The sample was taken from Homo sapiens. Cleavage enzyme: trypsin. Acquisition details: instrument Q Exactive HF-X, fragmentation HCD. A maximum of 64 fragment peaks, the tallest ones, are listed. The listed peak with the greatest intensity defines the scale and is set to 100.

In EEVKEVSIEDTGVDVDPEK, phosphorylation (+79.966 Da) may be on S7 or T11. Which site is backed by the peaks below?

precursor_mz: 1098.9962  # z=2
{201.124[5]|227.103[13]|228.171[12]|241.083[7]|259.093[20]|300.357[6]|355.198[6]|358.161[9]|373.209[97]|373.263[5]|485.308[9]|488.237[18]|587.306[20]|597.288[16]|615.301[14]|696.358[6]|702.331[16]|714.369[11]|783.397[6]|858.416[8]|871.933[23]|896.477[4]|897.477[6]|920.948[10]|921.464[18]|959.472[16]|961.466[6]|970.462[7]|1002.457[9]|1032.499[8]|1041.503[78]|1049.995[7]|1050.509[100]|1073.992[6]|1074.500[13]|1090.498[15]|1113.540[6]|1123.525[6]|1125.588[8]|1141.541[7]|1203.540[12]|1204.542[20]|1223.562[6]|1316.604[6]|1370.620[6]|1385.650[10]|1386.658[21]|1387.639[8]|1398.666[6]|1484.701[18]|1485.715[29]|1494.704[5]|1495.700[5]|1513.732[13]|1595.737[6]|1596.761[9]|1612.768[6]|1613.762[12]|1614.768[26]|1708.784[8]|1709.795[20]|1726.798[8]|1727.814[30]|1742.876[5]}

Assigned site S7: EEVKEVS(+79.97)IEDTGVDVDPEK. Looking at y9+ at 959.472, y10+ at 1074.500 and y11+ at 1203.540, the match is with S7, not with T11.

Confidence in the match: very high
Fragment assignments:
227.103,int. PE
228.171,int. VK
241.083,b2-H2O+
259.093,b2+
355.198,y3-H2O+
358.161,b3+
373.209,y3+
488.237,y4+
587.306,y5+
597.288,b5-H2O+
615.301,b5+
696.358,b6-H2O+
702.331,y6+
714.369,b6+
783.397,b7-H3PO4+
858.416,y8+
896.477,b8-H3PO4+
959.472,y9+
1049.995,precursor-H3PO4++
1074.500,y10+
1203.540,y11+
1385.650,y13-H3PO4+
1484.701,y14-H3PO4+
1485.715,y14-H3PO4+ M+1
1613.762,y15-H3PO4+
1726.798,b16-H3PO4+